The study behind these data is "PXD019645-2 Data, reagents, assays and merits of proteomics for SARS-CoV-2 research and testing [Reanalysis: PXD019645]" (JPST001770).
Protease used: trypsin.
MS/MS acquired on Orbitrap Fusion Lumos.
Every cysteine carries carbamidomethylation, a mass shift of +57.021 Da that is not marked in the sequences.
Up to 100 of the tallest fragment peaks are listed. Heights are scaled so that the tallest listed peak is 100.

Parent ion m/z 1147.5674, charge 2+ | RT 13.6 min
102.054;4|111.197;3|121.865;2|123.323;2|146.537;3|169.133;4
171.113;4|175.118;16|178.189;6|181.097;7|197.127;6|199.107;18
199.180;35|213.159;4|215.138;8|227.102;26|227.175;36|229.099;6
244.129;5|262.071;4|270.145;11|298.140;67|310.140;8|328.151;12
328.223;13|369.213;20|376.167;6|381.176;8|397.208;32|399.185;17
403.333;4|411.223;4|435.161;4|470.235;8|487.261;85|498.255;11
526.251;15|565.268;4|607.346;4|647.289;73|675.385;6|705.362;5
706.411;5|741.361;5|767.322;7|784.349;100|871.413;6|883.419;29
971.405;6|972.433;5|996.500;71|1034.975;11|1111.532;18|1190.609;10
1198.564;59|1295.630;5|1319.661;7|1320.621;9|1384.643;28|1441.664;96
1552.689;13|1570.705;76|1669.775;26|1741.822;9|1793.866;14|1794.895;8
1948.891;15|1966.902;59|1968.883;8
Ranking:
1. LLTPEAVEGWSDLVHCPSQR [almost certain]
Elemental formula: C100H156N28O32S
Precursor error: +1.8 ppm
Observed mass: 2293.120 Da
Stretches of unproven order: P4-A6, P17-Q19
Annotated peaks: imm(E) = 102.05, internal AV = 171.11, y1 = 175.12, internal TP-18 = 181.10, internal LT-18 = 197.13, internal TP = 199.11, a2 = 199.18, internal LV = 213.16, internal LT = 215.14, internal PE = 227.10, b2 = 227.18, internal PEA = 298.14, internal TPE-18 = 310.14, internal TPE = 328.15, b3 = 328.22, internal PEAV = 397.21, internal TPEA = 399.19, y4-17 = 470.24, y4 = 487.26, internal PEAVE = 526.25, b6-18 = 607.35, y5 = 647.29, b7-18 = 706.41, y6-17 = 767.32, y6 = 784.35, y7 = 883.42, y8 = 996.50, y9 = 1111.53, y10 = 1198.56, y11 = 1384.64, y12 = 1441.66, y13-18 = 1552.69, y13 = 1570.71, y14 = 1669.78, y17-18 = 1948.89, y17 = 1966.90